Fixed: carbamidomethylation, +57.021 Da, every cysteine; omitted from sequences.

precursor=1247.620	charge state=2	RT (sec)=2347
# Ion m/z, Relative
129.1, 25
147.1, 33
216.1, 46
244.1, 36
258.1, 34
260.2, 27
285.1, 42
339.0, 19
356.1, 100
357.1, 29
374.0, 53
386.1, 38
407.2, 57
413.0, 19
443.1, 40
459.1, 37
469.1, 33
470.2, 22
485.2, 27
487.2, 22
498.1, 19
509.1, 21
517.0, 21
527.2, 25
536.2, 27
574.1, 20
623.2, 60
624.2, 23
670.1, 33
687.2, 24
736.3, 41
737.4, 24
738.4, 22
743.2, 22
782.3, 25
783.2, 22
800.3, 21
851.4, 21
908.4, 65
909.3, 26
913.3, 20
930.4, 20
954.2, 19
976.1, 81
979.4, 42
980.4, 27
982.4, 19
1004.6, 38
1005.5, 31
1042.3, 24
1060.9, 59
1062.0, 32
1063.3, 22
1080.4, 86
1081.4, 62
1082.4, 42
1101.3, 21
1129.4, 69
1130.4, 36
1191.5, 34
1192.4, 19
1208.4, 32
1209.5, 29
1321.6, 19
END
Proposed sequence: SQSALGPCQMLLQTAGDISEFIK
Est. probability: 99%
Formula: C107H176N28O36S2; Bond coverage: 16 of 22; Protein match: Integrator complex subunit 4 (IntS4, Q9W3E1); Protein positions: 792-814; Species: Drosophila melanogaster; Measured neutral mass: 2493.225 Da
Peaks accounted for: 129.1 -> y1-H2O, 147.1 -> y1, 216.1 -> b2, 260.2 -> y2, 285.1 -> b3-H2O, 356.1 -> b4-H2O, 374.0 -> b4, 407.2 -> y3, 469.1 -> b5-H2O, 487.2 -> b5, 527.2 -> b6-NH3, 536.2 -> y4, 623.2 -> y5, 736.3 -> y6, 737.4 -> y6 M+1, 851.4 -> y7, 908.4 -> y8, 909.3 -> y8 M+1, 976.1 -> y17(2+), 979.4 -> y9, 980.4 -> y9 M+1, 1004.6 -> y18(2+), 1042.3 -> b10-H2O, 1060.9 -> y19(2+), 1080.4 -> y10, 1081.4 -> y10 M+1, 1208.4 -> y11, 1209.5 -> y11 M+1, 1321.6 -> y12

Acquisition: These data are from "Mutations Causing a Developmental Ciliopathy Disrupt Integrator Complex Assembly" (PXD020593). The study's record names Drosophila melanogaster and Homo sapiens. The sample: strain: S2. The protease used was trypsin. Mass spectrometer: Orbitrap Fusion. Fragment masses are of low resolution, good to about 0.5 m/z.